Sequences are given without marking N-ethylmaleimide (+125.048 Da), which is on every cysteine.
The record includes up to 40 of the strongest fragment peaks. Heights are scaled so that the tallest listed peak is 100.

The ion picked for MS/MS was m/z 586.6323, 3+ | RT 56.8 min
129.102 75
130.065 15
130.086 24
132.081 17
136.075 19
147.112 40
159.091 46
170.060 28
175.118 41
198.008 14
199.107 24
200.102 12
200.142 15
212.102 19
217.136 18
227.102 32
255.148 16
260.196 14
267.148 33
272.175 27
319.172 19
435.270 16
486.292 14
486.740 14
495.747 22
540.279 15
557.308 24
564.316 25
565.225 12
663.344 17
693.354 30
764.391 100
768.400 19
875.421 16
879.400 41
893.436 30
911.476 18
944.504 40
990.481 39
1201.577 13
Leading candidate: WLKEPNPEAEELFR
Estimated probability: 99%
Mods: none
Formula: C81H120N20O24
Mass error: -1.9 ppm
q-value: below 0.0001
Order not fixed by the main ion series: W1-E4, P5-N6, L12-F13
Fragment annotation: 175.118 y1, 435.270 y3, 564.316 y4, 693.354 y5, 764.391 y6, 893.436 y7, 990.481 y8, 495.747 y8++, 1201.577 y10, 557.308 b4, 768.400 b6, 875.421 y7-H2O, 486.740 y8-H2O++, 540.279 b4-NH3, 319.172 b5-NH3++, 272.175 a2, 199.107 int(EP-CO), 212.102 int(PN), 227.102 int(EP), 159.091 Imm-W

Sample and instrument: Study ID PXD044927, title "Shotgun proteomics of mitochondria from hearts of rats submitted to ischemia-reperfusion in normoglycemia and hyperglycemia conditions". Species sampled: Rattus norvegicus. The sample: material: cardiac mitochondria; treatment: ex vivo ischemia-reperfusion; medium: hyperglycemic Krebs-Henseleit buffer. Digestion of the proteins employed trypsin. The spectra were recorded on Q Exactive HF.